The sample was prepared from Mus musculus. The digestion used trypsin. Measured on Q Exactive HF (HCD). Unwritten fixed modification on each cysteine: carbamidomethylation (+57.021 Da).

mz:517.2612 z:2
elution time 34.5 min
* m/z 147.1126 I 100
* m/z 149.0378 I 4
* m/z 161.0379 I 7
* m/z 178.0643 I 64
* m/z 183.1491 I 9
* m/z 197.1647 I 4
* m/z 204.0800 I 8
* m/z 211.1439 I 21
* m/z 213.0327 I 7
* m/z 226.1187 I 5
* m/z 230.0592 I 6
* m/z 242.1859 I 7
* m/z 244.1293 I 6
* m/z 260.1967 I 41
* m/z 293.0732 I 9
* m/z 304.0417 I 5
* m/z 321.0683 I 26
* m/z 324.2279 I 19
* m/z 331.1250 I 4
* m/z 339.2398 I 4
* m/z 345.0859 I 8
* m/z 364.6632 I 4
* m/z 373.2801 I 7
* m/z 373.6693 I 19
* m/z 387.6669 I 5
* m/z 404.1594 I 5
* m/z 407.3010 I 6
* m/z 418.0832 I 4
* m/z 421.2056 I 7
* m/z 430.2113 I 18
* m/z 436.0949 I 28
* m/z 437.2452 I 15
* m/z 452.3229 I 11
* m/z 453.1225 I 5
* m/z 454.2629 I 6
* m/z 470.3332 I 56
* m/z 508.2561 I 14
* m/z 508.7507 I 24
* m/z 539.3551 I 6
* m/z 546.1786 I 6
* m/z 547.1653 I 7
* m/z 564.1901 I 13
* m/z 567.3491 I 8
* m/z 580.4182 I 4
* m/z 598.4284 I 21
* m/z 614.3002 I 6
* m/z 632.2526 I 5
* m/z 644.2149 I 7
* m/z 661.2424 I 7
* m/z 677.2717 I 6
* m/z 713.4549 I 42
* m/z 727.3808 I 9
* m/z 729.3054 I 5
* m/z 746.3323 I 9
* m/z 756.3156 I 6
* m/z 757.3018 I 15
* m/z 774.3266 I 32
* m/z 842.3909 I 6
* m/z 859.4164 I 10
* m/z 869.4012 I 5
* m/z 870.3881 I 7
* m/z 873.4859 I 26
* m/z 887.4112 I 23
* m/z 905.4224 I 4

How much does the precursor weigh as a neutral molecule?
Result 1032.508 Da; calc: (m/z − 1.00728) × 2.

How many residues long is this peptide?
The peptide is 8 residues long.

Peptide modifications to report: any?
None.

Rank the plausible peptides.
CCDKPLLK (confidence 99%)

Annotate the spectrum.
147.1126: y1; 183.1491: internal PL-CO; 211.1439: internal PL; 242.1859: y2-H2O; 244.1293: internal DK; 260.1967: y2; 293.0732: a2; 321.0683: b2; 324.2279: internal PLL; 331.1250: b5^2; 339.2398: internal KPL; 373.2801: y3; 387.6669: b6^2; 404.1594: internal CDK; 418.0832: b3-H2O; 436.0949: b3; 437.2452: y7^2; 452.3229: y4-H2O; 454.2629: internal DKPL; 470.3332: y4; 508.2561: precursor-H2O^2; 508.7507: precursor-NH3^2; 546.1786: b4-H2O; 547.1653: b4-NH3; 564.1901: b4; 598.4284: y5; 644.2149: b5-NH3; 661.2424: b5; 713.4549: y6; 746.3323: a6; 756.3156: b6-H2O; 757.3018: b6-NH3; 774.3266: b6; 859.4164: a7; 869.4012: b7-H2O; 870.3881: b7-NH3; 873.4859: y7; 887.4112: b7

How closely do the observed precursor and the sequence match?
Theory gives m/z 517.2621; the error is then -1.7 ppm.

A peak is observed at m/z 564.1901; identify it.
Ion b4 is the peak at m/z 564.1901: the first 4 residues (CCDK), charge 1+.

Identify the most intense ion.
The peak at m/z 147.1126 belongs to y1, i.e. the last residue (K), charge 1+.